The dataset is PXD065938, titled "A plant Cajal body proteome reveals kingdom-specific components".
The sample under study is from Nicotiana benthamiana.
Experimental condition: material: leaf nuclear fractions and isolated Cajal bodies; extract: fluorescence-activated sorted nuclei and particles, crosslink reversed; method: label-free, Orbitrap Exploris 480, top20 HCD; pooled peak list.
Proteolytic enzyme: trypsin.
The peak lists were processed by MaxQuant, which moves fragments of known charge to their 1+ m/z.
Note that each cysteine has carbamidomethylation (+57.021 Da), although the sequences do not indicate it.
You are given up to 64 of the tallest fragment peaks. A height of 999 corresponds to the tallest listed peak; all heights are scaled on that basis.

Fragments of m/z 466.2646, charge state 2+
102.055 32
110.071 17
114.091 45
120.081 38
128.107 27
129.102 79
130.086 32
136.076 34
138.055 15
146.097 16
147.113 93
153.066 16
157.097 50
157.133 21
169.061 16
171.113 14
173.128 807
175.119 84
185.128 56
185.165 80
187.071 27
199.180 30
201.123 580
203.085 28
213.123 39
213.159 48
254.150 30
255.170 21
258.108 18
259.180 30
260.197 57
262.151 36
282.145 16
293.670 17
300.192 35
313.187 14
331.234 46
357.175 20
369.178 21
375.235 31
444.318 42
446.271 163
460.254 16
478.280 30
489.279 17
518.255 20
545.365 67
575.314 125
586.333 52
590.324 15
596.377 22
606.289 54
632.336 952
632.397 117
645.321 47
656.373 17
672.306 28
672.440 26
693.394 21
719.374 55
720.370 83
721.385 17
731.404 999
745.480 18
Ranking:
1) SLVGEALSR, 99%
Modifications: none; Elemental formula: C39H70N12O14; Calculated mass: 930.5134 Da; Precursor error: +1.3 ppm; Cleavages seen: 7 of 8; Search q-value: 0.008; Precursor neutral mass: 930.515 Da; Residues the ladder does not order: S1-L2
Marked peaks: y1 at 175.119; y2 at 262.151; y3 at 375.235; y4 at 446.271; y5 at 575.314; y6 at 632.336; y7 at 731.404; b2 at 201.123; b3 at 300.192; a2 at 173.128; internal-VG-CO at 129.102; internal-VG at 157.097; internal-AL-CO at 157.133; internal-GE-H2O at 169.061; internal-AL at 185.128; internal-LV-CO at 185.165; internal-GE at 187.071; internal-LV at 213.159; internal-GEA at 258.108; internal-VGEA at 357.175; imm E at 102.055